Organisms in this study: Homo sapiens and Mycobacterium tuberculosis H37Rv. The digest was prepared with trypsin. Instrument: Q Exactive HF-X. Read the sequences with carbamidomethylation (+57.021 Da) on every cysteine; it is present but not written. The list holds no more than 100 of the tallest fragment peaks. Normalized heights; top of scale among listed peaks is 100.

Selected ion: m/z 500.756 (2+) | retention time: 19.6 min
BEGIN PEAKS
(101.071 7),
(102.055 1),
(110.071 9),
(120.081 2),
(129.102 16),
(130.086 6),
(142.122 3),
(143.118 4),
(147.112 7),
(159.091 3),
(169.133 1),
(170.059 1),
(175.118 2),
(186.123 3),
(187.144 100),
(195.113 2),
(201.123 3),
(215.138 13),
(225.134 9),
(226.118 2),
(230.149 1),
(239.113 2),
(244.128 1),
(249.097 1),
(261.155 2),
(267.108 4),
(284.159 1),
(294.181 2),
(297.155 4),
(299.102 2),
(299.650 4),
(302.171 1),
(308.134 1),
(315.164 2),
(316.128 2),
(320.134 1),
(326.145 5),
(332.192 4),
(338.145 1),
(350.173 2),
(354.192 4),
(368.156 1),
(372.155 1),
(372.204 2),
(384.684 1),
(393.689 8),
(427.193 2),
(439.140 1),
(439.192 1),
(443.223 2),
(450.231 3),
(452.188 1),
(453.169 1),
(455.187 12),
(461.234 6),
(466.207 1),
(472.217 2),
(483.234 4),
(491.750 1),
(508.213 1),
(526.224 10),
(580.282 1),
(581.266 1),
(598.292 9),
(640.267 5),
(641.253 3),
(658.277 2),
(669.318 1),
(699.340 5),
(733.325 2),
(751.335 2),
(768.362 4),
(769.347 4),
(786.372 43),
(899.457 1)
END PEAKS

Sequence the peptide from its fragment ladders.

The precursor appears at m/z 500.756 with charge 2+; its neutral mass is 999.497 Da.

The y ions, taken from the C-terminus, build up from water plus a proton (19.018):
y1 147.112: +128.094 = K
y2 261.155: +114.043 = N
y3 332.192: +71.037 = A
y4 461.234: +129.042 = E
y5 598.292: +137.058 = H
y6 699.340: +101.048 = T
y7 786.372: +87.032 = S
y8 899.457: +113.085 = L/I
The last y ion falls 101.05 short of MH+, which corresponds to T

b-ion ladder, read starting at the N-terminus, from a single proton (1.007):
b2 215.138: +214.131 = a gap that may be L/I + T (this step gives no order)
b3 302.171: +87.033 = S
b? 669.318: +367.147 = a gap that this step does not resolve
From the end of the b ladder to the whole peptide (MH+, less water): 313.18 = a gap that this step does not resolve

The matched peptide is TISTHEANK, calculated mass 999.499 Da. These steps cannot tell L from I.

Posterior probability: 0.99
Peak annotations:
- a2, 187.144
- y7, 786.372
- y1-18, 129.102
- b2, 215.138
- int STHE, 455.187
- immonium H, 110.071
- y5, 598.292
- y7(2+), 393.689
- y1, 147.112
- y4, 461.234
- y1-17, 130.086
- y6, 699.340
- int STH, 326.145
- y7-17, 769.347
- y3, 332.192
- y7-18, 768.362
- int HE, 267.108
- y5(2+), 299.650
- int IS, 201.123
- y8(2+), 450.231
- y4-18, 443.223
- int TH, 239.113
- y2, 261.155
- y6(2+), 350.173
- y3-17, 315.164
- b3, 302.171
- int HEAN, 452.188
- int HEA, 338.145
- immonium E, 102.055
- y5-17, 581.266
- p-18(2+), 491.750
- y8, 899.457
- y2-17, 244.128
- int STH-18, 308.134
- int THE, 368.156
- y7-18(2+), 384.684
- y5-18, 580.282
- b6, 669.318
- b3-18, 284.159
- int HEA-18, 320.134
- int HE-18, 249.097
- int THEA, 439.192